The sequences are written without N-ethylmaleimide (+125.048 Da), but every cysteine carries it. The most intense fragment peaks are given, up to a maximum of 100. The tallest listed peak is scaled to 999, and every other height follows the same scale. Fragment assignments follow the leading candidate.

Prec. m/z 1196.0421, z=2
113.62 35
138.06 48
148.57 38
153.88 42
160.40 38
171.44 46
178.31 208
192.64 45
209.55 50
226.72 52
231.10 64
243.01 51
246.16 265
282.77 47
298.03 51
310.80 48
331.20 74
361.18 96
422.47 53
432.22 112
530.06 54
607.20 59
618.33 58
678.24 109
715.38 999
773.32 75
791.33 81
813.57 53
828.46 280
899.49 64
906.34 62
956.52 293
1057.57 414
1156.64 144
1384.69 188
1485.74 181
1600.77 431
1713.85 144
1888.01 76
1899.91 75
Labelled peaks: 246.16 (y2), 361.18 (y3), 432.22 (y4), 618.33 (y6), 715.38 (y7), 828.46 (y8), 899.49 (y9), 956.52 (y10), 1057.57 (y11), 1156.64 (y12), 1384.69 (y13), 1485.74 (y14), 1600.77 (y15), 1713.85 (y16), 1899.91 (y18), 231.10 (b2), 607.20 (b5), 678.24 (b6), 791.33 (b7), 906.34 (b8), 773.32 (b7-H2O)
First choice: TENM[Oxidation]DAIDTCVTGALPSVADAR, secure, 99%
Modifications: oxidation on M4
Calculated mass: 2390.0730 Da
Precursor error: -1.4 ppm
Bond coverage: 17 of 21
Observed mass: 2390.070 Da
Order not fixed by the main ion series: T1-E2, N3-M4, S17-V18, A21-R22

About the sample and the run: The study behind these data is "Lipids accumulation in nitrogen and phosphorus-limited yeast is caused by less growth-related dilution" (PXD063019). The study covers Yarrowia lipolytica and Rhodotorula toruloides. Sample details: strain: IFO0880; material: cells; method: label-free data-dependent acquisition, Orbitrap Fusion Lumos. Protease: trypsin. Fragmentation by HCD.